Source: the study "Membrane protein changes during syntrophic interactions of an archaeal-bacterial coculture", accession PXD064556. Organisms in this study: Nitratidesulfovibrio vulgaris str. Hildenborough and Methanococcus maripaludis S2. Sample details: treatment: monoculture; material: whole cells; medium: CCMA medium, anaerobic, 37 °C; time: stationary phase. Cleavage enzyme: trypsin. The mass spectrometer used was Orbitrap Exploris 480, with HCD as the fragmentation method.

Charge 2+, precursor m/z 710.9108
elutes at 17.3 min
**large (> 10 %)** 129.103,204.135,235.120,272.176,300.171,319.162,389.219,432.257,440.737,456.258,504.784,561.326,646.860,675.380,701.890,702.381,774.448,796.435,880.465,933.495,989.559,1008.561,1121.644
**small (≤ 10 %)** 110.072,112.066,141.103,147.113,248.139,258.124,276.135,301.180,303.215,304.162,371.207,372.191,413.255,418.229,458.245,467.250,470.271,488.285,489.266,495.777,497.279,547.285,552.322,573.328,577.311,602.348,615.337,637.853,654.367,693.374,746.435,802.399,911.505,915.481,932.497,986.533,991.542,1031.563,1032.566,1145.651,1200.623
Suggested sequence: LWLPHVKDERK, 0.99
Calculated mass: 1419.7987 Da | Precursor mass error: +5.9 ppm | Intensity explained: 62% | Cleavages seen: 10 of 10 | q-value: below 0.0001 | Protein: Type-2 serine--tRNA ligase (serS, O30520) | Residues: 428-438 | Taxon: Methanococcus maripaludis
Assigned peaks:
mz,ion
110.072,immonium H
129.103,y1-H2O
147.113,y1
235.120,int. PH
272.176,a2
300.171,b2
303.215,y2
413.255,b3
432.257,y3
456.258,y7²⁺
495.777,y8-H2O²⁺
504.784,y8²⁺
547.285,y4
552.322,y9-H2O²⁺
561.326,y9²⁺
577.311,int. PHVKD
637.853,b10²⁺
654.367,y10²⁺
675.380,y5
746.435,b6
774.448,y6
911.505,y7
989.559,b8
991.542,y8-NH3
1008.561,y8
1121.644,y9